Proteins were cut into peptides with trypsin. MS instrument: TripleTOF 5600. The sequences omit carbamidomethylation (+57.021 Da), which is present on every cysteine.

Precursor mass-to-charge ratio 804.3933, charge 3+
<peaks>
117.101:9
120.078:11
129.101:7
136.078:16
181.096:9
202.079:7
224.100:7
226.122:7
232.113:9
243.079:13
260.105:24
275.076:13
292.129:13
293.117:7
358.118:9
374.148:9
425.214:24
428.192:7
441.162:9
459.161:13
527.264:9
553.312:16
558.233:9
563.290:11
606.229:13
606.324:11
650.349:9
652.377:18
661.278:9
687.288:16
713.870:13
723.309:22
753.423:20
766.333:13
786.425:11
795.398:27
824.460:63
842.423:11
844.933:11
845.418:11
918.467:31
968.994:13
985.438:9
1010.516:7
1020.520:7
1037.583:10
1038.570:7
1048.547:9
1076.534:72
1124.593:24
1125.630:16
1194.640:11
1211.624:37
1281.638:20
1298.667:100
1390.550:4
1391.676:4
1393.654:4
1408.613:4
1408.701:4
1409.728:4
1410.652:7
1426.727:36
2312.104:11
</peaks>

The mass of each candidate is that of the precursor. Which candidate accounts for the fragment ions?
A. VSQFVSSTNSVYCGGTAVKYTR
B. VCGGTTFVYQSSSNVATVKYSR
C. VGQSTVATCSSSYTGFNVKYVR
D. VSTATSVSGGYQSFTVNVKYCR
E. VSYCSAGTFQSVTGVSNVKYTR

B - VCGGTTFVYQSSSNVATVKYSR. Matches among the b and y ions: 1 for A, 22 for B, 1 for C, 1 for D and 2 for E.

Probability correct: 99%
Interpreted peaks: y3 = 425.214; y4 = 553.312; y5 = 652.377; y6 = 753.423; y7 = 824.460; y9 = 1037.583; y10 = 1124.593; y11 = 1211.624; y11^2 = 606.324; y12 = 1298.667; y13 = 1426.727; y13^2 = 713.870; y14^2 = 795.398; y15^2 = 844.933; y16^2 = 918.467; y17^2 = 968.994; y20^2 = 1076.534; y21 = 2312.104; b2 = 260.105; b4 = 374.148; b7 = 723.309; b9 = 985.438; y12-NH3 = 1281.638; y13-H2O = 1408.701; y13-NH3 = 1409.728; y18-H2O^2 = 1010.516; b6-H2O = 558.233; a2 = 232.113; internal YQ = 292.129; F immonium = 120.078; Y immonium = 136.078